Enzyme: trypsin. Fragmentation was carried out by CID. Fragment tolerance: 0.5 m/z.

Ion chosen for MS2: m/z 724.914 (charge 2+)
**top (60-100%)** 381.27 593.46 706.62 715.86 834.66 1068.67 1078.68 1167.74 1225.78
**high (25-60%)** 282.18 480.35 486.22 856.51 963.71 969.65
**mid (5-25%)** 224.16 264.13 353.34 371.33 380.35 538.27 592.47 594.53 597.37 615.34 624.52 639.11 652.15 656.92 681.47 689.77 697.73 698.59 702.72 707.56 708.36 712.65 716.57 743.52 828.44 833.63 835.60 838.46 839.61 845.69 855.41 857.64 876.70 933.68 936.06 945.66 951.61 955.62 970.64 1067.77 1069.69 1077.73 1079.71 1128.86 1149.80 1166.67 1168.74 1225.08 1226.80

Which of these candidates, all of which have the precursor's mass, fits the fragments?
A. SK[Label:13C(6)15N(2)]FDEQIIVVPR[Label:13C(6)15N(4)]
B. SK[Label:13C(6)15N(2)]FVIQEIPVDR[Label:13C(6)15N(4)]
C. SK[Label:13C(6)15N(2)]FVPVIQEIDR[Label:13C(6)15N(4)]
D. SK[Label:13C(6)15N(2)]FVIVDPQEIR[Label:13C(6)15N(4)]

Best fit: A
How many b and y ions does each candidate match? 20 for A, 6 for B, 6 for C and 6 for D.

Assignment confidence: near certain, 99%
Ions assigned: 224.16: b2, 282.18: y2, 353.34: b3-H2O, 371.33: b3, 381.27: y3, 480.35: y4, 486.22: b4, 593.46: y5, 594.53: y5 M+1, 597.37: b5-H2O, 615.34: b5, 681.47: y11^2+, 706.62: y6, 707.56: y6 M+1, 715.86: precursor-H2O^2+, 743.52: b6, 834.66: y7, 835.60: y7 M+1, 838.46: b7-H2O, 856.51: b7, 857.64: b7 M+1, 945.66: y8-H2O, 951.61: b8-H2O, 963.71: y8, 969.65: b8, 970.64: b8 M+1, 1068.67: b9, 1069.69: b9 M+1, 1078.68: y9, 1079.71: y9 M+1, 1149.80: b10-H2O, 1167.74: b10, 1168.74: b10 M+1, 1225.78: y10, 1226.80: y10 M+1